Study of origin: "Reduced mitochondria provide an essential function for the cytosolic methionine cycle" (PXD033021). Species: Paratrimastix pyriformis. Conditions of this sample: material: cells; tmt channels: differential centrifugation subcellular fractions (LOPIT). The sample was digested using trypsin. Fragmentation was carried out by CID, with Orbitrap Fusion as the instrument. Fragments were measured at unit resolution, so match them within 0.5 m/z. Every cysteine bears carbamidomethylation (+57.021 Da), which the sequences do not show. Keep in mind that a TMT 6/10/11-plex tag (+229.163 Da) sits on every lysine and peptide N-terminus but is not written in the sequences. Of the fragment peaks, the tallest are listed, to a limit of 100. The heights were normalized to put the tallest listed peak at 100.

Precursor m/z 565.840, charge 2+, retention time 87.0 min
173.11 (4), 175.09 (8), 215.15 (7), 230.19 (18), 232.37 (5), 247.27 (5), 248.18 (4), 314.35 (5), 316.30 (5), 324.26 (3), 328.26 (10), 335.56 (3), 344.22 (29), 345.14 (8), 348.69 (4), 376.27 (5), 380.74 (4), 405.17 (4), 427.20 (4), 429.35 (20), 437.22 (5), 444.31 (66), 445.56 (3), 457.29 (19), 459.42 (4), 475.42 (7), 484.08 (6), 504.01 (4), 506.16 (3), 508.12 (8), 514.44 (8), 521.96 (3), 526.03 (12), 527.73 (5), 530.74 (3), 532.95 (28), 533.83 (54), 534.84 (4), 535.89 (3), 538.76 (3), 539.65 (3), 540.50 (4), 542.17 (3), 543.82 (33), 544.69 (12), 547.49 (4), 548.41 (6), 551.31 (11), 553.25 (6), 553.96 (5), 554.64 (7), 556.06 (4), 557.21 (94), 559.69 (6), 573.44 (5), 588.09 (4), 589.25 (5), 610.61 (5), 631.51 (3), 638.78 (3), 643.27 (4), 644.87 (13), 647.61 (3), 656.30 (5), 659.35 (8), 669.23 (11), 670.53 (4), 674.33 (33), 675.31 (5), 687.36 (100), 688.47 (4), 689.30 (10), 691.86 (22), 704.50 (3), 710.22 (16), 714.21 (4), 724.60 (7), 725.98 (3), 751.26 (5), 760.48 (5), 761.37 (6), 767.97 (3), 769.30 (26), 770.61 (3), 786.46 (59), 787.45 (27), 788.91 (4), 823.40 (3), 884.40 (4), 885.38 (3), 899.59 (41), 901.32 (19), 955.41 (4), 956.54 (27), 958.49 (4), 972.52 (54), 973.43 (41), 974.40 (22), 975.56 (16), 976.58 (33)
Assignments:
- 175.09: y1
- 444.31: y4
- 674.33: y6
- 787.45: y7
- 344.22: b1
- 457.29: b2
- 687.36: b4
- 786.46: b5
- 899.59: b6
- 956.54: b7
- 215.15: y2-NH3
- 328.26: y3-NH3
- 316.30: a1
- 429.35: a2
- 659.35: a4
- 557.21: prec-H2O^2
- 675.31: y6 isotope
- 688.47: b4 isotope
Suggested sequence: NITEVLGR, probability 99%
Matched intensity: 44%
Measured neutral mass: 1129.665 Da